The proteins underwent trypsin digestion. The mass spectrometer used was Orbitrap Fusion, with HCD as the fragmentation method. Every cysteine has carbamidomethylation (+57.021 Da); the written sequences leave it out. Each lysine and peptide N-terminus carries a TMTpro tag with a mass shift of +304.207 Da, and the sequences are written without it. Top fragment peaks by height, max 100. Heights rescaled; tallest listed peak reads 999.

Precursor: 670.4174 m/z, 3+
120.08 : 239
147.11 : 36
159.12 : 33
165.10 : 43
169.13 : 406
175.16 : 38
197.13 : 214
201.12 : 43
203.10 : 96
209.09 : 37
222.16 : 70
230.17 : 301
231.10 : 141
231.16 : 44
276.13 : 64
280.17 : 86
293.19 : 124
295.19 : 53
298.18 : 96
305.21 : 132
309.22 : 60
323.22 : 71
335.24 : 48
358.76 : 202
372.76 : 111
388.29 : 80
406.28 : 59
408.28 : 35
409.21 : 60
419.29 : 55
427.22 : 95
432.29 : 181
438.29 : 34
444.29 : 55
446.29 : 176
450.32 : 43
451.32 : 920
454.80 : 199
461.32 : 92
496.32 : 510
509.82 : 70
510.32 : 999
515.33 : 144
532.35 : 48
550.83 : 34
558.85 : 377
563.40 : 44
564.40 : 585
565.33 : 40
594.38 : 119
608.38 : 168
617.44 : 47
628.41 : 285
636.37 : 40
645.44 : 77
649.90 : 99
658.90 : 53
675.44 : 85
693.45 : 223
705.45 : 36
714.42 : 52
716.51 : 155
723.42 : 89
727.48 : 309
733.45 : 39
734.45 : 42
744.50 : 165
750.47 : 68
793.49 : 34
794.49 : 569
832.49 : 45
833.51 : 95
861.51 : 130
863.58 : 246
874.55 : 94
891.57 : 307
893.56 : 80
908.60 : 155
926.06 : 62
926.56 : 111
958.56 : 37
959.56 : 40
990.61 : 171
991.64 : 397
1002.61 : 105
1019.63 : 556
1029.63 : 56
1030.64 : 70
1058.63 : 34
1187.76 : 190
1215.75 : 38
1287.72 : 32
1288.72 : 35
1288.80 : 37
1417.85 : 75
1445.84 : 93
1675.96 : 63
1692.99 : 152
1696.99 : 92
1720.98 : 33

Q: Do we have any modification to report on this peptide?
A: No, there is none to report.

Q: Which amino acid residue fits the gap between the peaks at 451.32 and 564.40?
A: Peak-to-peak difference 113.08; matches leucine or isoleucine (L/I), residue mass 113.08.

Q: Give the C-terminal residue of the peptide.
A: Lysine [K].

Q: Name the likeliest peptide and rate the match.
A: RALVFQPVTELK - almost certain, 99%

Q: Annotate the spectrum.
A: [(120.08, "imm F"), (169.13, "int PV-CO"), (197.13, "int PV"), (201.12, "int VT"), (203.10, "int TE-CO"), (231.10, "int TE"), (231.16, "b1++"), (276.13, "int FQ"), (280.17, "int PVT-H2O"), (298.18, "int PVT"), (305.21, "tag ion"), (323.22, "b3++"), (372.76, "b4++"), (427.22, "int PVTE"), (446.29, "b5++"), (451.32, "y1+"), (461.32, "b1+"), (510.32, "b6++"), (515.33, "b2-NH3+"), (532.35, "b2+"), (550.83, "y7-H2O++"), (558.85, "b7++"), (564.40, "y2+"), (608.38, "b8++"), (617.44, "a3+"), (628.41, "b3-NH3+"), (645.44, "b3+"), (649.90, "b9-H2O++"), (658.90, "b9++"), (675.44, "y3-H2O+"), (693.45, "y3+"), (714.42, "b10-H2O++"), (716.51, "a4+"), (723.42, "b10++"), (727.48, "b4-NH3+"), (744.50, "b4+"), (794.49, "y4+"), (863.58, "a5+"), (874.55, "b5-NH3+"), (891.57, "b5+"), (893.56, "y5+"), (990.61, "y6+"), (991.64, "a6+"), (1002.61, "b6-NH3+"), (1019.63, "b6+"), (1187.76, "a8+"), (1215.75, "b8+"), (1417.85, "a10+"), (1445.84, "b10+")]

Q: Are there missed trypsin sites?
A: 1 missed: after R1.

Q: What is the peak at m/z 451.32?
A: The ion observed at m/z 451.32 is y1+. It represents the last residue (K), charge 1+.